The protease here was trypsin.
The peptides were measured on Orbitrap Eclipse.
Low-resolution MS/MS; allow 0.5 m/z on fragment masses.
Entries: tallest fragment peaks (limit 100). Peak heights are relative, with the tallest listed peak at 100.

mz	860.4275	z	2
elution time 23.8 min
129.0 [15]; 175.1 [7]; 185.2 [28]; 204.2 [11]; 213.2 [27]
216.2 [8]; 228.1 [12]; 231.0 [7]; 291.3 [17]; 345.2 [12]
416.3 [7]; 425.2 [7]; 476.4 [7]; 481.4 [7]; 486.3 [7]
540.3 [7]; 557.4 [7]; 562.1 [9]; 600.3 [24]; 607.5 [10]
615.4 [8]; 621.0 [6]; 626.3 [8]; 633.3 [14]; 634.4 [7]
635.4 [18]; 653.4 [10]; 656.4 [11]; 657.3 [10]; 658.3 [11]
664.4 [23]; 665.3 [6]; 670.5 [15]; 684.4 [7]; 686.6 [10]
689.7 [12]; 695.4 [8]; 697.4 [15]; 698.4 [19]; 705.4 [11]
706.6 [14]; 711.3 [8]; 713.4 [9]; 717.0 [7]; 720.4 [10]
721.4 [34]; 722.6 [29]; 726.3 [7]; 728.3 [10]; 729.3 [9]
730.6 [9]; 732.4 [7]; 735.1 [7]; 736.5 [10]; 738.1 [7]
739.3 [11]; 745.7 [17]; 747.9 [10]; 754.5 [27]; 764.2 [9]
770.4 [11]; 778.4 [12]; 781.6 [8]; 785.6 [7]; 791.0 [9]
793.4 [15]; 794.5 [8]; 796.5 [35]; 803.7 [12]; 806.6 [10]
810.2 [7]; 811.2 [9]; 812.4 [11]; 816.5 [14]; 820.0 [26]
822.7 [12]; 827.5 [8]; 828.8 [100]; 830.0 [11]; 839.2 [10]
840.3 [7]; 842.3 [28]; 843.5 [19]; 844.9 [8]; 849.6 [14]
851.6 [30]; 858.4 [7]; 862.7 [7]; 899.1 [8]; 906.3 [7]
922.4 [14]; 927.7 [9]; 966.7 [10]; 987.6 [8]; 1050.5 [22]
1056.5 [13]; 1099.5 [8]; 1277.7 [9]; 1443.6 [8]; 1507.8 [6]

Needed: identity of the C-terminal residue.
K (lysine).

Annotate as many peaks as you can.
204.2 [y2] | 291.3 [y3] | 664.4 [y6] | 793.4 [y7] | 922.4 [y8] | 1050.5 [y9] | 1277.7 [y11] | 1507.8 [y13] | 754.5 [y13++] | 213.2 [b2] | 557.4 [b5] | 670.5 [b6] | 927.7 [b8] | 1056.5 [b9] | 425.2 [b4-H2O] | 540.3 [b5-NH3] | 653.4 [b6-NH3] | 781.6 [b7-NH3] | 185.2 [a2] | 851.6 [prec-H2O++] | 665.3 [y6 isotope] | 794.5 [y7 isotope]

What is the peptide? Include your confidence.
LVTENLKEEPM[Oxidation]ESGK
Confidence: very strong

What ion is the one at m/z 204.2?
m/z 204.2: y2, the last 2 residues (GK), charge 1+.